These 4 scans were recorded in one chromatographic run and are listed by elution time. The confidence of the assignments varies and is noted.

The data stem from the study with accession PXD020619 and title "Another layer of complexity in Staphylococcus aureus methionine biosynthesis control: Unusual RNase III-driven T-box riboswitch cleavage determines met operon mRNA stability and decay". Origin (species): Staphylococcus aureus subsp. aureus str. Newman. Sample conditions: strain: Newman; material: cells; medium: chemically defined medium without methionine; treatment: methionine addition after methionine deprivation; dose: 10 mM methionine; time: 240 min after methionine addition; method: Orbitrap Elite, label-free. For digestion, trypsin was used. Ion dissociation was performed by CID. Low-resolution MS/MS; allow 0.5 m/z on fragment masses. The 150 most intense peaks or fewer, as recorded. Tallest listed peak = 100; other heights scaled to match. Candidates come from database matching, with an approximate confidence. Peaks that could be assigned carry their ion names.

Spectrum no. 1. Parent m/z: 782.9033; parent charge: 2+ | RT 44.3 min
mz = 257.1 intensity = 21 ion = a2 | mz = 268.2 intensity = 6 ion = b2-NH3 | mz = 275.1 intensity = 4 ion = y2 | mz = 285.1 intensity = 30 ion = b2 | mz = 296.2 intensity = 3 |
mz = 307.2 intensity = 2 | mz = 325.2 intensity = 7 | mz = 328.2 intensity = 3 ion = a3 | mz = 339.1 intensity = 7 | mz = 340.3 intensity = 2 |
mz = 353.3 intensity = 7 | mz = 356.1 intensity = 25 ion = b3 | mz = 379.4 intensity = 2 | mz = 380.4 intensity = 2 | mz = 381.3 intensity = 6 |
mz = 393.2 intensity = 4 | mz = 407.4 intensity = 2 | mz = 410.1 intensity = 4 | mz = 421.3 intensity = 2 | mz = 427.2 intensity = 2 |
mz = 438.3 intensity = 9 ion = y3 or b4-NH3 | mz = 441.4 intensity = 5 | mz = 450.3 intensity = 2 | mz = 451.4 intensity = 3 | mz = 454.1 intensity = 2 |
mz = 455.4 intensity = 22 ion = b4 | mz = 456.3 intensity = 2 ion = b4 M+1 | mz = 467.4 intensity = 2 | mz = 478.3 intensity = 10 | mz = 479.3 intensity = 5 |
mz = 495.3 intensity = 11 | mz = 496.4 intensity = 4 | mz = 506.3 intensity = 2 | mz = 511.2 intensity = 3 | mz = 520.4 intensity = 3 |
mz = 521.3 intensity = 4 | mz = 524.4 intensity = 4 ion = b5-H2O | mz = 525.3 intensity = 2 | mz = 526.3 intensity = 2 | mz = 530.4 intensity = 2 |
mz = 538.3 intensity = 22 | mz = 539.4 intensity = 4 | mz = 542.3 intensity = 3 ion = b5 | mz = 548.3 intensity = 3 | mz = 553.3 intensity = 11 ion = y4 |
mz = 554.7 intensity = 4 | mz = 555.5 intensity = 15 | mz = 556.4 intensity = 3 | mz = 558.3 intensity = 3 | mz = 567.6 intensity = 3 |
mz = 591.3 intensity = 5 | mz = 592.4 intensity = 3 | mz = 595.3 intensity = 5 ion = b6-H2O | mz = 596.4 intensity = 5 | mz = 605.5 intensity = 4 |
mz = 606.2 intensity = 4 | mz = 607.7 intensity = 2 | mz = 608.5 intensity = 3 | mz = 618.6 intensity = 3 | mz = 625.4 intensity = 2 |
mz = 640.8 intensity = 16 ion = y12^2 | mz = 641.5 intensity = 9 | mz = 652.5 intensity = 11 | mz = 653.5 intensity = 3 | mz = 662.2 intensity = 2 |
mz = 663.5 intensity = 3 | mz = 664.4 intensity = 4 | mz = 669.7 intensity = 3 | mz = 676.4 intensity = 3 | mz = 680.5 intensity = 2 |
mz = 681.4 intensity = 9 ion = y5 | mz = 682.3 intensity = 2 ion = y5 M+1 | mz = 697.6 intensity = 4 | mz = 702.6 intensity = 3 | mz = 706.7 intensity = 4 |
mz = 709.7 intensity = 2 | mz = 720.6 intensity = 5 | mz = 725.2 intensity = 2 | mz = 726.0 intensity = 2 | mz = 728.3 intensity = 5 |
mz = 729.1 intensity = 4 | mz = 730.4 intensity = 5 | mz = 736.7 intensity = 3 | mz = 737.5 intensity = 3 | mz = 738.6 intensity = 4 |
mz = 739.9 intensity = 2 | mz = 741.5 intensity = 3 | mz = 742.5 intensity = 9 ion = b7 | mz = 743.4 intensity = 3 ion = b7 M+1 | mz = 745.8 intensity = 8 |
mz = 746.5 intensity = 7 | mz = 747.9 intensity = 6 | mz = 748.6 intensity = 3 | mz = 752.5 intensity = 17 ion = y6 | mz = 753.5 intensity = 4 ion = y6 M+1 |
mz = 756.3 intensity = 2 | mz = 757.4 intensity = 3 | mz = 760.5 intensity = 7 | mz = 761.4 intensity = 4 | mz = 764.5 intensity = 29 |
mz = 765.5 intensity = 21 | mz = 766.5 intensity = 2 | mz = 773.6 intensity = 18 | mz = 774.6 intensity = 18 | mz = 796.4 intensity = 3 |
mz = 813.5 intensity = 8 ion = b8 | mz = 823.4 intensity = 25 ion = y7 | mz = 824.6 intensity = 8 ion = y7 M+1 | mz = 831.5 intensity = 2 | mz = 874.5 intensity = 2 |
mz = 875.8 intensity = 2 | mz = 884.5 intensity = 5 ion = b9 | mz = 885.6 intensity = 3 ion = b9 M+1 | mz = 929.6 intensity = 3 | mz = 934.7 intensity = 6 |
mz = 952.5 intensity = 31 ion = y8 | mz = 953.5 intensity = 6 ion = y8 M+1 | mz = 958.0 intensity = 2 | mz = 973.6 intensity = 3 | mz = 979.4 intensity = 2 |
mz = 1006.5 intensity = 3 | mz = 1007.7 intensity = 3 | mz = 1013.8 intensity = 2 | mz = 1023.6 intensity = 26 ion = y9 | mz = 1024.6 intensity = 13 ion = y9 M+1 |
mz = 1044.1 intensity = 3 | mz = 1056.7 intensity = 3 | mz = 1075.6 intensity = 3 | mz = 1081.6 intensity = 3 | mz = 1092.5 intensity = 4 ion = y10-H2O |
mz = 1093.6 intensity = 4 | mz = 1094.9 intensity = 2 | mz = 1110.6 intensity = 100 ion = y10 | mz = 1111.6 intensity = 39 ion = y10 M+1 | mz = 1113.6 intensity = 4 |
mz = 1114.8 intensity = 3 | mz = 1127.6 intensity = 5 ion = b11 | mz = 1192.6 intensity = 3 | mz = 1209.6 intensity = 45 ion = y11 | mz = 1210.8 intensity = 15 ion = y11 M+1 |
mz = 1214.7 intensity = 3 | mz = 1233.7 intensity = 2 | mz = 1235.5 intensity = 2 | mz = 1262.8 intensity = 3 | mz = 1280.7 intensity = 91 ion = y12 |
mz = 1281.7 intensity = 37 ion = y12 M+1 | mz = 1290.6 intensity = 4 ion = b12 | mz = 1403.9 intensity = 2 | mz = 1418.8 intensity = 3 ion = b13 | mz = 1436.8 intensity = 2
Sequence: [Carbamidomethyl]-NIAVSAEAAQDYKK
Confidence: 80%

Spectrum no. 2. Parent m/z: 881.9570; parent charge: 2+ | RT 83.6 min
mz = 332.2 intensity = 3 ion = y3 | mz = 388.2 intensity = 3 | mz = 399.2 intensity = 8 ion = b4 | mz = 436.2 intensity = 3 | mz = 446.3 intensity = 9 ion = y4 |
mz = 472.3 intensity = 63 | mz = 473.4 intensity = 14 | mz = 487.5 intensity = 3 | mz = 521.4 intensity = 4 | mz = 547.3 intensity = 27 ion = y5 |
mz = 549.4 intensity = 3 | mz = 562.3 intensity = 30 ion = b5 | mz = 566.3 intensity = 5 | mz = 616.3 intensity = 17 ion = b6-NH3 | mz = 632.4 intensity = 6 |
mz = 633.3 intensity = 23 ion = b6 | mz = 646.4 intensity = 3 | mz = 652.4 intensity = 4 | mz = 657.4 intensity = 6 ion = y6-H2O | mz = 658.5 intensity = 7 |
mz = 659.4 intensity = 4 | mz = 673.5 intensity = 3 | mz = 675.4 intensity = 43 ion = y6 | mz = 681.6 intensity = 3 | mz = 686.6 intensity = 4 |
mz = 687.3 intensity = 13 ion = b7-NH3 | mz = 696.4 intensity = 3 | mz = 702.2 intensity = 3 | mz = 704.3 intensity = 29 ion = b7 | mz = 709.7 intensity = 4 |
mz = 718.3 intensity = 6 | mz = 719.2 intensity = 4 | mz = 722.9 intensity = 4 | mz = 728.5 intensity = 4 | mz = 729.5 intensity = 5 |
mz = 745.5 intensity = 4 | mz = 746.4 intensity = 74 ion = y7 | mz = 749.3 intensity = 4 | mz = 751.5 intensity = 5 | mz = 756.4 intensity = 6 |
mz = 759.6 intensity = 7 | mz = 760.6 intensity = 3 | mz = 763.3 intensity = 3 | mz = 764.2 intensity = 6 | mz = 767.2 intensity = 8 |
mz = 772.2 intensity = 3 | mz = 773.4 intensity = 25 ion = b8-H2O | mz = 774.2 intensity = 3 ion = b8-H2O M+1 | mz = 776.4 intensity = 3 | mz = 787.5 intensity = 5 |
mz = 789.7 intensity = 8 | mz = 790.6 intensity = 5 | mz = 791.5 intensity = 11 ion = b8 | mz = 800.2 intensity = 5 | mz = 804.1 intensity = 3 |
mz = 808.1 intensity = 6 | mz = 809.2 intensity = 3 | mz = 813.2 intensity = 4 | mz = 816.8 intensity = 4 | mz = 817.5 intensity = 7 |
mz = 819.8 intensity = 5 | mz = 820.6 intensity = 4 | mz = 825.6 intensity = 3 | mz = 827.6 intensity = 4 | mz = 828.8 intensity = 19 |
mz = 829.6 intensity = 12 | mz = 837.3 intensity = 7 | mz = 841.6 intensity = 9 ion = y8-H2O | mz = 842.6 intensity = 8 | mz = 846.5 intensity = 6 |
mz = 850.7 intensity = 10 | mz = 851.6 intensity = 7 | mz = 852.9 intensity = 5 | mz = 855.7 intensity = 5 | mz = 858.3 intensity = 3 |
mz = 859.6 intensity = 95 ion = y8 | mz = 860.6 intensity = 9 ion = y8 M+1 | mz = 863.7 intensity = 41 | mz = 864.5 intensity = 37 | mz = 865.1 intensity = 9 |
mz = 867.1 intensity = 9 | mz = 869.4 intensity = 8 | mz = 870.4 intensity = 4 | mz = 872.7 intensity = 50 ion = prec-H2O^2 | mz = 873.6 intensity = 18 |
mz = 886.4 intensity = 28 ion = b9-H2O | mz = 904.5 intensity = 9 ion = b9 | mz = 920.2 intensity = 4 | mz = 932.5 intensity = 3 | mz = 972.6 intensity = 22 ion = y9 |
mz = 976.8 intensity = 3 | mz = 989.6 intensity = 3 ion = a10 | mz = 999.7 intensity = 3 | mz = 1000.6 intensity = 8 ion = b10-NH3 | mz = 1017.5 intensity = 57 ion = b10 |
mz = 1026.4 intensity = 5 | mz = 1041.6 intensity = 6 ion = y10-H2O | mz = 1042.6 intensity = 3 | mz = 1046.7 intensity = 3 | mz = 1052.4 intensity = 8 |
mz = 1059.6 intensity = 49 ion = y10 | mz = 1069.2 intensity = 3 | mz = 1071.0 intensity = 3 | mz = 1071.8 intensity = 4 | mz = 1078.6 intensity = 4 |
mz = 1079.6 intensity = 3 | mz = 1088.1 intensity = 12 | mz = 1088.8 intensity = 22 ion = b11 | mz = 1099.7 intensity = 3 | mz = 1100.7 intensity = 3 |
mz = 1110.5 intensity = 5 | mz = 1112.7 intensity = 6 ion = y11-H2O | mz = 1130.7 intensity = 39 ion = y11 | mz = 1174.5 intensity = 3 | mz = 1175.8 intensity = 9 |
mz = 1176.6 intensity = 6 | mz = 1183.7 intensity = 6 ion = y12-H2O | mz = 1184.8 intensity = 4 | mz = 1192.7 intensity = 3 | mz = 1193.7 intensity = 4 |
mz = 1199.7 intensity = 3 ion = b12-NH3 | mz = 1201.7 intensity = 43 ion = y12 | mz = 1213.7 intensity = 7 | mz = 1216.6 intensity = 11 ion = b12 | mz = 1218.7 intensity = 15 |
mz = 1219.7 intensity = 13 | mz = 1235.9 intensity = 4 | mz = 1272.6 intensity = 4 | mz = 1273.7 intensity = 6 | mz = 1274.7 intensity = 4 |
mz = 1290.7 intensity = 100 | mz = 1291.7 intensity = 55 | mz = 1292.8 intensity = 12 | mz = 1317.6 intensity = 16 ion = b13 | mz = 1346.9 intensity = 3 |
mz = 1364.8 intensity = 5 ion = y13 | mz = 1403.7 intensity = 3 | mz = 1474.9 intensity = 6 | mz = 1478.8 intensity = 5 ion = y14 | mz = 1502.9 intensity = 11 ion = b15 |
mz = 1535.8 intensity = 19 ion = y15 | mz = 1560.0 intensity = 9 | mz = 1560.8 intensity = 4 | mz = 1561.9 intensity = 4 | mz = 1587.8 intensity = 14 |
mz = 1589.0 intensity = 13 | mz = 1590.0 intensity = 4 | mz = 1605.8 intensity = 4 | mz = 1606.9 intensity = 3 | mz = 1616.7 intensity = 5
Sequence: [Carbamidomethyl]-VAGNYAASLLAQTNANK
Confidence: 70%

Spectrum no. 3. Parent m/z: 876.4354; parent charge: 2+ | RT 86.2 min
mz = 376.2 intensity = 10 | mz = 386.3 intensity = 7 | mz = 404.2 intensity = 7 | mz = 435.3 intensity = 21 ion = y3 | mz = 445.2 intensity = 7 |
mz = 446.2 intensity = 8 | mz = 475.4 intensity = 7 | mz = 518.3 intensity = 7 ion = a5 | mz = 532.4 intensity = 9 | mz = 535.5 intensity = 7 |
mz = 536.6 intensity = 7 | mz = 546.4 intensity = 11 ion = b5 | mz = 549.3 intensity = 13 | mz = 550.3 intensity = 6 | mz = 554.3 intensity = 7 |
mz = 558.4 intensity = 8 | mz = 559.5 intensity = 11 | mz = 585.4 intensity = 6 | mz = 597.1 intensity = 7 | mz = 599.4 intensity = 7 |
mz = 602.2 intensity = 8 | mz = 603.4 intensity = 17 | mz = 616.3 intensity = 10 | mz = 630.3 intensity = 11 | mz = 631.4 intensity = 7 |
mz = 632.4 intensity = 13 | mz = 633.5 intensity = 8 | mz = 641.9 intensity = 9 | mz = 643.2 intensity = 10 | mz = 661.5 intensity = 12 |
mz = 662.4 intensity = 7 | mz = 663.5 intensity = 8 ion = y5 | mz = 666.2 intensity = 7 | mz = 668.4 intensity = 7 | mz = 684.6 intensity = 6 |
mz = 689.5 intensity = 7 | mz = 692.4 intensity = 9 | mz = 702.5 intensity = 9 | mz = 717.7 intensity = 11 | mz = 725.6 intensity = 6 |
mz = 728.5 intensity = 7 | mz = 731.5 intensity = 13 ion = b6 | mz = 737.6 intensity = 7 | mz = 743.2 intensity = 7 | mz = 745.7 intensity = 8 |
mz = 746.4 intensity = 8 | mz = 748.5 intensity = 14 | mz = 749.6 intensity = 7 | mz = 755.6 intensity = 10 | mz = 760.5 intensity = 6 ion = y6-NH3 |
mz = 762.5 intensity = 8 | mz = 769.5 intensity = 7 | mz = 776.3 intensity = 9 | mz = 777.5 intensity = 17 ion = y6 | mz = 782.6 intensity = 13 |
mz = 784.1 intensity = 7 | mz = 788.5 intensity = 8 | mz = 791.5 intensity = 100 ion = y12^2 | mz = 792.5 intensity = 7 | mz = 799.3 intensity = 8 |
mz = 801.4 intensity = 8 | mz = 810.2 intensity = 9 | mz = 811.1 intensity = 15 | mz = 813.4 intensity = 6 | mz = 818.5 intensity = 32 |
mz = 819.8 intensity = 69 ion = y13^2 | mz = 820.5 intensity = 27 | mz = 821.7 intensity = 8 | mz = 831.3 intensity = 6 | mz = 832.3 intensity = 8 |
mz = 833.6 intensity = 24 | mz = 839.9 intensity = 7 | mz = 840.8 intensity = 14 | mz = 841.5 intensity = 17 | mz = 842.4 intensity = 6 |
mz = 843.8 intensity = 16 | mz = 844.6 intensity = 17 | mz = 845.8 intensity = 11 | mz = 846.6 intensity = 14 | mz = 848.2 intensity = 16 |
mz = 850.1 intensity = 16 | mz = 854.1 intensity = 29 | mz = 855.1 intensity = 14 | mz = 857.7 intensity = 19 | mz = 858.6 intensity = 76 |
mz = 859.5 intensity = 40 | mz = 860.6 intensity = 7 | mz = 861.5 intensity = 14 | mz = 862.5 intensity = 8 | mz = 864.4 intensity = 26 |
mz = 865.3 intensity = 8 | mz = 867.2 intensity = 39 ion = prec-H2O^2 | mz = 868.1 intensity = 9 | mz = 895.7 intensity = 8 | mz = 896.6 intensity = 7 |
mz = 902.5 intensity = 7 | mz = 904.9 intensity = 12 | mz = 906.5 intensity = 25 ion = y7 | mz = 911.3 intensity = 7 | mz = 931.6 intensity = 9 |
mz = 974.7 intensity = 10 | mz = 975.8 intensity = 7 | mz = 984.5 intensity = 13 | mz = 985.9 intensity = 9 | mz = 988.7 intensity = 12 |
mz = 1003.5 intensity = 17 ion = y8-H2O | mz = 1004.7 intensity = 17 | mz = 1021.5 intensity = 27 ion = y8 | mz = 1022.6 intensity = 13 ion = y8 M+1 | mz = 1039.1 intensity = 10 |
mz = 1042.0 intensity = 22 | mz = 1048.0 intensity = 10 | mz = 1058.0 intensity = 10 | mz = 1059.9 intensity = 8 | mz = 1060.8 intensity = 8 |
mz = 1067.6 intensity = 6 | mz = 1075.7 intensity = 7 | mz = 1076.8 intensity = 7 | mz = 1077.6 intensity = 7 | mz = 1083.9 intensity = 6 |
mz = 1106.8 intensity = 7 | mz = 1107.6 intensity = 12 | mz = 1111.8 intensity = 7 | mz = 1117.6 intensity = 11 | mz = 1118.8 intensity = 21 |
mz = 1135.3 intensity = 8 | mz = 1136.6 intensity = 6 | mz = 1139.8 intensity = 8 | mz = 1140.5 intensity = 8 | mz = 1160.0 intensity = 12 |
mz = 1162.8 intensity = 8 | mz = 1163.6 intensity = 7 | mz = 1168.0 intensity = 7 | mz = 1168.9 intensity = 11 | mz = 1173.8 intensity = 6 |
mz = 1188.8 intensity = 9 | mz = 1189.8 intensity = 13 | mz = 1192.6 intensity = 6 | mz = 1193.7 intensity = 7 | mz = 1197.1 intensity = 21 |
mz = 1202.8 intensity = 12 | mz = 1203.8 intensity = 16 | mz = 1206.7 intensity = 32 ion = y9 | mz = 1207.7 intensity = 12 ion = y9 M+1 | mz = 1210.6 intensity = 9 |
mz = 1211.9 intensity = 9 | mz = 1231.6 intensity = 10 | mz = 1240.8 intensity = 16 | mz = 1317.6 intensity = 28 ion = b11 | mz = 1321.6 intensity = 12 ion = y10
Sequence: IGPYDK[Carbamidomethyl]DENIDFLR
Confidence: 75%

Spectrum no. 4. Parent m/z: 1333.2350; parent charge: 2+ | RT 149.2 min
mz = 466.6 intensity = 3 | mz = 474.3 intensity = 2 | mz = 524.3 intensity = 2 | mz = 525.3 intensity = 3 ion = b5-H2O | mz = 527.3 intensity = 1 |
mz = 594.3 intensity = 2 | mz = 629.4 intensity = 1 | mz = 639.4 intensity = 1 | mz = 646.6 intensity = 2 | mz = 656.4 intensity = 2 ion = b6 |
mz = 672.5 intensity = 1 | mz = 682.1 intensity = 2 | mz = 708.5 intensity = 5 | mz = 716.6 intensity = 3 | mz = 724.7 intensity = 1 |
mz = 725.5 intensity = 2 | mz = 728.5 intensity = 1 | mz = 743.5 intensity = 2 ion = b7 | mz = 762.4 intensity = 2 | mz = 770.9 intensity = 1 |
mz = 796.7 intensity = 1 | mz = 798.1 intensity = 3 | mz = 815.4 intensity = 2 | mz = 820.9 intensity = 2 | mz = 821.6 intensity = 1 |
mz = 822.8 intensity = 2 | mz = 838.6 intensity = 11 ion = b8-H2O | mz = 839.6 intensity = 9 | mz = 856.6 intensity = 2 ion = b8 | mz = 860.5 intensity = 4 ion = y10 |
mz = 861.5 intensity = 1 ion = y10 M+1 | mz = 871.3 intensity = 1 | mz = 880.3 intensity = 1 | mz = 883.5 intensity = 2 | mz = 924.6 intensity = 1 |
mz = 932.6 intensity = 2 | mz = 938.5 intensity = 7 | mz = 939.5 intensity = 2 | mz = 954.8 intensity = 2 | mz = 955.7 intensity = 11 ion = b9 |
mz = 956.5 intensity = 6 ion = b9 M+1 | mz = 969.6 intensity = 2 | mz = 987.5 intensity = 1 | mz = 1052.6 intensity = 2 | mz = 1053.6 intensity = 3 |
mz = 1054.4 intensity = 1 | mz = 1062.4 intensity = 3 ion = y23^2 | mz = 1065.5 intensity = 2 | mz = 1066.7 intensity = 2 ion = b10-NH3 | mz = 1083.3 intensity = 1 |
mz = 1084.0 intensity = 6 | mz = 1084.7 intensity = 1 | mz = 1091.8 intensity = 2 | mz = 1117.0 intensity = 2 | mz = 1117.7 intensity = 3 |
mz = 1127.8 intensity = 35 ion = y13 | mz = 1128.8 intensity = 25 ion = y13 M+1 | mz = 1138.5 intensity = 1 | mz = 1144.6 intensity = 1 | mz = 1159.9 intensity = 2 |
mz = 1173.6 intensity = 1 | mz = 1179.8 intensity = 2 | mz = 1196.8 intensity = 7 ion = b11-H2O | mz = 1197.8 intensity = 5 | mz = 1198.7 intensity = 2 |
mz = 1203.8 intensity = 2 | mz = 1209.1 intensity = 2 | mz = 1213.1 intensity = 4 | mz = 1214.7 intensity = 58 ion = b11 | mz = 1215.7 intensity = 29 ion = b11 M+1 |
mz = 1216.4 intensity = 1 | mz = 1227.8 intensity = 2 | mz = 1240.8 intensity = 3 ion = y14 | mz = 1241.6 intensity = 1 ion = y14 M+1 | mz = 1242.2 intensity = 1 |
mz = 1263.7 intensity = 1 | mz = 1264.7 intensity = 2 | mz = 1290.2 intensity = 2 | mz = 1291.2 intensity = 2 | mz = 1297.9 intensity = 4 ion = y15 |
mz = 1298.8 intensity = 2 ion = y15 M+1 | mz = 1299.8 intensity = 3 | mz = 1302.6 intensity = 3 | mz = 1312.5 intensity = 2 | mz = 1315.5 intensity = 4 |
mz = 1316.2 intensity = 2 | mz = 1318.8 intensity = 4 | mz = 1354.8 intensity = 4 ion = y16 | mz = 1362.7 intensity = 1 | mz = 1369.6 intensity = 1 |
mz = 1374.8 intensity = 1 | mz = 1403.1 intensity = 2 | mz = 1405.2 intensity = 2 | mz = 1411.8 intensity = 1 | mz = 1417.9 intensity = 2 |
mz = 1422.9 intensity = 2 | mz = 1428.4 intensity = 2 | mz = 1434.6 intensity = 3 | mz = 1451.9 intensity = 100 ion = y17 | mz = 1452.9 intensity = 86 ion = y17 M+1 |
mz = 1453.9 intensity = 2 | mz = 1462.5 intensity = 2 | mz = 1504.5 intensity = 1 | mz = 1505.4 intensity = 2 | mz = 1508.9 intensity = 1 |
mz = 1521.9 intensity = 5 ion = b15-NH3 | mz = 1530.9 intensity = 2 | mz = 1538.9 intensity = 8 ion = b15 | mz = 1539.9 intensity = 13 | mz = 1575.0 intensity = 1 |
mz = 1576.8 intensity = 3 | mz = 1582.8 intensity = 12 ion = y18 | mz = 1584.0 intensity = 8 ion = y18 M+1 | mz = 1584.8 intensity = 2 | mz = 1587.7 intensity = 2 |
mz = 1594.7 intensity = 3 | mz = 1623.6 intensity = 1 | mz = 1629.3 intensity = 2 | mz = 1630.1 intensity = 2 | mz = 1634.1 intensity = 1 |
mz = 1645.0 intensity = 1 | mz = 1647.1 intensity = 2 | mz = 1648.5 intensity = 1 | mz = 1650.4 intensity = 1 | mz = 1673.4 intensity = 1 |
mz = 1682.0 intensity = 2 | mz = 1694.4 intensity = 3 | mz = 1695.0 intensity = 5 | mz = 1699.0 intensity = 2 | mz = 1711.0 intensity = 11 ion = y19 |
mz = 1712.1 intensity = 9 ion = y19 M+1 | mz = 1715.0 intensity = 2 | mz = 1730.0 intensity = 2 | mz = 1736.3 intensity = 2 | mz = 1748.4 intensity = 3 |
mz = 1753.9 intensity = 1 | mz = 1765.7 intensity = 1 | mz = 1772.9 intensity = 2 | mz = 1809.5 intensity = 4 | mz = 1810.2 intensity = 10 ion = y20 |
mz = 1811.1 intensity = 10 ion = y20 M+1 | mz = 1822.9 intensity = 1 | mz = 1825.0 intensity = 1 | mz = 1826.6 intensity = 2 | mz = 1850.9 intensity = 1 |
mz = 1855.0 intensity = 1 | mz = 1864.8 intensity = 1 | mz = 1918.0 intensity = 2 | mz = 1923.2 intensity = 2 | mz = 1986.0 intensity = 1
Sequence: [Carbamidomethyl]-GIDSLLSIVQMPGGIPVATTAIGAAGAK
Confidence: 25%
Other contenders: [Carbamidomethyl]-GLDSLLSIVQMPGGIPVATTAIGAAGAK [10%]
The sequence fits with Ile and with Leu.